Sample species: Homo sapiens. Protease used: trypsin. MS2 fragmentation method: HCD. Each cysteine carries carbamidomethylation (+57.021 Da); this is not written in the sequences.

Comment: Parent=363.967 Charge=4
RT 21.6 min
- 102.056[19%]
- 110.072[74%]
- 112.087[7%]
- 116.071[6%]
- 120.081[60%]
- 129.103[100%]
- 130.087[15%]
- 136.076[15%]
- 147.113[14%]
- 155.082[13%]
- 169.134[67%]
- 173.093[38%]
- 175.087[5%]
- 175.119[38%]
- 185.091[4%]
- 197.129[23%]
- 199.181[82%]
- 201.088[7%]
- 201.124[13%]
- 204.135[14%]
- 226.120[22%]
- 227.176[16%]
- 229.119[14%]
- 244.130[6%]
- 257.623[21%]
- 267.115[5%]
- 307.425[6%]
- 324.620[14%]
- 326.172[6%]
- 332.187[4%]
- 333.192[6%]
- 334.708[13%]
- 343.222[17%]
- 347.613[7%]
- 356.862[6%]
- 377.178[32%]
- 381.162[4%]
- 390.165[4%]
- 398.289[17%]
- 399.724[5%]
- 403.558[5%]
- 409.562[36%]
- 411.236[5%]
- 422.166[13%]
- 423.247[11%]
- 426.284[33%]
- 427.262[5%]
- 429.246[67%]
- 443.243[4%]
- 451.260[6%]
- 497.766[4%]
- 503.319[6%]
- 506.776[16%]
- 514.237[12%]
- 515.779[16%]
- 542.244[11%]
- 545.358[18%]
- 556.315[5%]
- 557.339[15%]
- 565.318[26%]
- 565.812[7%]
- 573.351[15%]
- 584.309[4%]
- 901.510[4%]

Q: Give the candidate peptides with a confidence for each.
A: ILPVETDKKPQGK
Certainty: firm, 99%

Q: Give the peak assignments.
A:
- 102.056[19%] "E immonium"
- 110.072[74%] "?"
- 112.087[7%] "?"
- 116.071[6%] "?"
- 120.081[60%] "?"
- 129.103[100%] "y1-H2O"
- 130.087[15%] "y1-NH3"
- 136.076[15%] "?"
- 147.113[14%] "y1"
- 155.082[13%] "?"
- 169.134[67%] "?"
- 173.093[38%] "?"
- 175.087[5%] "?"
- 175.119[38%] "?"
- 185.091[4%] "?"
- 197.129[23%] "?"
- 199.181[82%] "a2"
- 201.088[7%] "?"
- 201.124[13%] "?"
- 204.135[14%] "y2"
- 226.120[22%] "?"
- 227.176[16%] "b2"
- 229.119[14%] "?"
- 244.130[6%] "?"
- 257.623[21%] "?"
- 267.115[5%] "?"
- 307.425[6%] "y11++++"
- 324.620[14%] "?"
- 326.172[6%] "int(PVE)"
- 332.187[4%] "?"
- 333.192[6%] "?"
- 334.708[13%] "y6-NH3++"
- 343.222[17%] "y6++"
- 347.613[7%] "?"
- 356.862[6%] "?"
- 377.178[32%] "?"
- 381.162[4%] "?"
- 390.165[4%] "?"
- 398.289[17%] "?"
- 399.724[5%] "?"
- 403.558[5%] "?"
- 409.562[36%] "y11+++"
- 411.236[5%] "y4-H2O"
- 422.166[13%] "?"
- 423.247[11%] "?"
- 426.284[33%] "?"
- 427.262[5%] "?"
- 429.246[67%] "y4"
- 443.243[4%] "?"
- 451.260[6%] "y8++"
- 497.766[4%] "?"
- 503.319[6%] "?"
- 506.776[16%] "y9-H2O++"
- 514.237[12%] "?"
- 515.779[16%] "y9++"
- 542.244[11%] "int(PVETD)"
- 545.358[18%] "?"
- 556.315[5%] "y10-H2O++"
- 557.339[15%] "y5"
- 565.318[26%] "y10++"
- 565.812[7%] "?"
- 573.351[15%] "?"
- 584.309[4%] "?"
- 901.510[4%] "y8"